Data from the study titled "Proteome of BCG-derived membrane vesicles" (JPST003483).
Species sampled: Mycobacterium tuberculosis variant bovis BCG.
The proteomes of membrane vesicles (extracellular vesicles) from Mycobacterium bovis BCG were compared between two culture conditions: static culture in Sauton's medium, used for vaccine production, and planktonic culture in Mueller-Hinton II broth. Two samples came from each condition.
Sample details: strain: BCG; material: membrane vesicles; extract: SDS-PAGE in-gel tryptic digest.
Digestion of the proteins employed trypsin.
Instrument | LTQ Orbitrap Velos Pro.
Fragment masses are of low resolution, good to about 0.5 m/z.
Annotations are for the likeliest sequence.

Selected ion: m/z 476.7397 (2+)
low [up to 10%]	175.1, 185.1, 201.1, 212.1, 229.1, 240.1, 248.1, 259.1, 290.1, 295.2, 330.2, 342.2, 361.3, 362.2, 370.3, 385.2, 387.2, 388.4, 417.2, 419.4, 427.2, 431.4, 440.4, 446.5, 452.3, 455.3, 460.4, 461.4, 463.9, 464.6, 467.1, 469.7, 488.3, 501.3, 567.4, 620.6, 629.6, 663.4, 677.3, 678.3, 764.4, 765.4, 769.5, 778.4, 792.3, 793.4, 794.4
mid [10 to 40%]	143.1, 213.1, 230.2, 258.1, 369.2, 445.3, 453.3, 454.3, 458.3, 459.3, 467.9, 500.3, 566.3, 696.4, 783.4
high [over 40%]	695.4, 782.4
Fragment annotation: 143.1 = a1, 175.1 = y1, 230.2 = a2, 240.1 = b2-H2O, 258.1 = b2, 290.1 = y2, 369.2 = b3-H2O, 370.3 = b3-H2O 13C, 387.2 = b3, 388.4 = b3 13C, 453.3 = y3, 467.9 = p-H2O^2, 500.3 = b4, 501.3 = b4 13C, 566.3 = y4, 567.4 = y4 13C, 663.4 = b5, 677.3 = y5-H2O, 695.4 = y5, 696.4 = y5 13C, 764.4 = y6-H2O, 778.4 = b6, 782.4 = y6, 783.4 = y6 13C
Putative IDs:
  (+57.02)-ISELYDR [75%]
  something else [25%]
Observed mass: 951.465 Da